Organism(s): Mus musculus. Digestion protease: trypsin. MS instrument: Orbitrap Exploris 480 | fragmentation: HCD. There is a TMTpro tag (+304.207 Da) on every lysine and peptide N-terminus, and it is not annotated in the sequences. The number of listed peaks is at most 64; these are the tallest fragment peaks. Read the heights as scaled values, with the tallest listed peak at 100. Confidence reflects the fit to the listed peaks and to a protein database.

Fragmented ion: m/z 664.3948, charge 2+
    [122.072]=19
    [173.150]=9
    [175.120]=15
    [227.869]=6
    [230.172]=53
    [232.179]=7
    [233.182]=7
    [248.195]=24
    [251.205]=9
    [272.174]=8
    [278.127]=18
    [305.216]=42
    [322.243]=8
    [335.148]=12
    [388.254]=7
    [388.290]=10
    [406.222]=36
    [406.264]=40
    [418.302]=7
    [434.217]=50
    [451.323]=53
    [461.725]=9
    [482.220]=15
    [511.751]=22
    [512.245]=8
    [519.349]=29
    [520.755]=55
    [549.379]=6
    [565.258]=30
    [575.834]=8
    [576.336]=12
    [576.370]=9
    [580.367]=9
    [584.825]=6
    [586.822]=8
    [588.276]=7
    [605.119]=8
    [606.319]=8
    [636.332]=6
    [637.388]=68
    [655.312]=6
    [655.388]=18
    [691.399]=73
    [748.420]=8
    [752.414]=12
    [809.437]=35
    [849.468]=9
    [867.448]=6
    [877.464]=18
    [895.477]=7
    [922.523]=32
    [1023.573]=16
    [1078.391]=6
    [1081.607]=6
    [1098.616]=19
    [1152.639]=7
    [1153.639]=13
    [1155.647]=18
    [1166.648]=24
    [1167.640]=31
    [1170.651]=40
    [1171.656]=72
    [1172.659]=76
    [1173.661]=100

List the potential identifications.
#1 TLGDGEK: 99%

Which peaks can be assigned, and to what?
  691.40 b4
  637.39 y3
  451.32 y1
  305.22 tag ion
  406.26 b1
  809.44 y5
  922.52 y6
  519.35 b2
  877.46 b6
  655.39 parent-H2O^2+
  752.41 y4
  580.37 y2
  849.47 a6
  576.37 b3
  748.42 b5

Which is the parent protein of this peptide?
Dystonin (Dst, Q91ZU6), residues 1458 to 1464.

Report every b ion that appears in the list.
b1, b2, b3, b4, b5 and b6.

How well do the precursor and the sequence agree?
Using the theoretical m/z of 664.3893, one obtains an error of +8.3 ppm.

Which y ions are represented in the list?
y1, y2, y3, y4, y5 and y6.